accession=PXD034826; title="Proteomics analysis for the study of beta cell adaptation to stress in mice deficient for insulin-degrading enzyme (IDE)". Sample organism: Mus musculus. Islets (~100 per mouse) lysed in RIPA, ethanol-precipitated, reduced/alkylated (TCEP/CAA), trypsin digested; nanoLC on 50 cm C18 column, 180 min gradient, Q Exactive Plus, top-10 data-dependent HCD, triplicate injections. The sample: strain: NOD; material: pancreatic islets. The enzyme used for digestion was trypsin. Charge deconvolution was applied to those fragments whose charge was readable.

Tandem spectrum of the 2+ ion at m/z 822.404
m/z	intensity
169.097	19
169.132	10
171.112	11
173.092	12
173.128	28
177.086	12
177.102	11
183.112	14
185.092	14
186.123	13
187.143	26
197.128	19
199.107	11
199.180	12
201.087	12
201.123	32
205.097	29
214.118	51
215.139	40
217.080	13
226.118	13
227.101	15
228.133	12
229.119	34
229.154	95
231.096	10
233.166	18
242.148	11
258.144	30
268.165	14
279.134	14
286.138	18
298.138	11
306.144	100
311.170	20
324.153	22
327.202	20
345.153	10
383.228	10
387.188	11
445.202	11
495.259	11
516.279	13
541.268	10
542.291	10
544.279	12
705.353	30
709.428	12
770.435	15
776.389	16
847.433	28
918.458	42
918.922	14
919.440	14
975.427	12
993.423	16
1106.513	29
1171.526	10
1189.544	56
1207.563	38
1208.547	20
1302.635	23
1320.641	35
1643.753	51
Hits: {"WGTDEEKFITIFGT": "leaning"}
Peaks accounted for: 177.086 -> y2; 306.144 -> y3-18; 324.153 -> y3; 345.153 -> b3; 387.188 -> internal EEK; 975.427 -> b8-18; 993.423 -> b8; 1106.513 -> b9; 1189.544 -> b10-18; 1207.563 -> b10; 1302.635 -> b11-18; 1320.641 -> b11